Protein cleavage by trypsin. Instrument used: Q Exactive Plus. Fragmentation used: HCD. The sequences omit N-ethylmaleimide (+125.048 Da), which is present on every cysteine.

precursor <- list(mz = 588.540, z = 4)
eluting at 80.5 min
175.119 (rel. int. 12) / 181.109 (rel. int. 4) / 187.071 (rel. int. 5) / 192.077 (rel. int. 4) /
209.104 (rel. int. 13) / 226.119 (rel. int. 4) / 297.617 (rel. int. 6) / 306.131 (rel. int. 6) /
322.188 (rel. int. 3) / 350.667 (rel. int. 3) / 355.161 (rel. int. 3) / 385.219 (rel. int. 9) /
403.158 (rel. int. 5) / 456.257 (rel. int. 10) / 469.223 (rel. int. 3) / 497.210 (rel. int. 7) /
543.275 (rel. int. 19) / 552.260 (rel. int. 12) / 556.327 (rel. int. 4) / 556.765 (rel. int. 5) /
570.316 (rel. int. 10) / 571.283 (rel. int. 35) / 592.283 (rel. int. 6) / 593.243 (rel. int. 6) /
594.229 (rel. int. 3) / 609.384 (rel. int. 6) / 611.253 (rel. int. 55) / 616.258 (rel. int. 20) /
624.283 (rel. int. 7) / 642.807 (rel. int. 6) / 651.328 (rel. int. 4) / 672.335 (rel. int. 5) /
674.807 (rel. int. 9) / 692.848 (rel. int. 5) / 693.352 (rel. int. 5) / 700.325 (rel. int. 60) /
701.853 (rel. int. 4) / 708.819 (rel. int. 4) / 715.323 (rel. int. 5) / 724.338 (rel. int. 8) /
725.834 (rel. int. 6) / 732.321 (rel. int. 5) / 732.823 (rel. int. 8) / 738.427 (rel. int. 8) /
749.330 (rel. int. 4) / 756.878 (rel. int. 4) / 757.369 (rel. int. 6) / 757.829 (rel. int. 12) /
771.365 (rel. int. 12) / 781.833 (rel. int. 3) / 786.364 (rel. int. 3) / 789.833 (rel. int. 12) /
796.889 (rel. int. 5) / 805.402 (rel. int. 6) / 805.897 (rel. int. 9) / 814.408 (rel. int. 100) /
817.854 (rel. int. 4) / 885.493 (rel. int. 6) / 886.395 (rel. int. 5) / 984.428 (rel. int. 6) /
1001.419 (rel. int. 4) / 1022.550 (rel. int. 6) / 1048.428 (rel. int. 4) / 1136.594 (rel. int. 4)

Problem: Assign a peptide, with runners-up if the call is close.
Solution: AHSSNNIPQEHNHFEALHIR (firm, 99%)

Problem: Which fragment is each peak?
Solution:
175.119: y(1)+
181.109: a(2)+
209.104: b(2)+
226.119: int. PQ
297.617: b(6)-NH3++
306.131: b(6)++
322.188: int. ALH
355.161: int. PQE
403.158: int. SSNN
497.210: b(5)+
543.275: y(13)+++
593.243: b(6)-H2O+
594.229: b(6)-NH3+
609.384: y(5)+
611.253: b(6)+
692.848: y(11)-H2O++
693.352: y(11)-H2O++ 13C
701.853: y(11)++
724.338: b(7)+
738.427: y(6)+
756.878: y(12)-H2O++
757.369: y(12)-NH3++
805.402: y(13)-H2O++
805.897: y(13)-NH3++
814.408: y(13)++
885.493: y(7)+
1022.550: y(8)+
1136.594: y(9)+

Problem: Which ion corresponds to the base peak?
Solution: Assignment for m/z 814.408: y(13)++, i.e. the last 13 residues (PQEHNHFEALHIR), charge 2+.

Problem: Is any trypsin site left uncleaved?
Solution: No site was missed.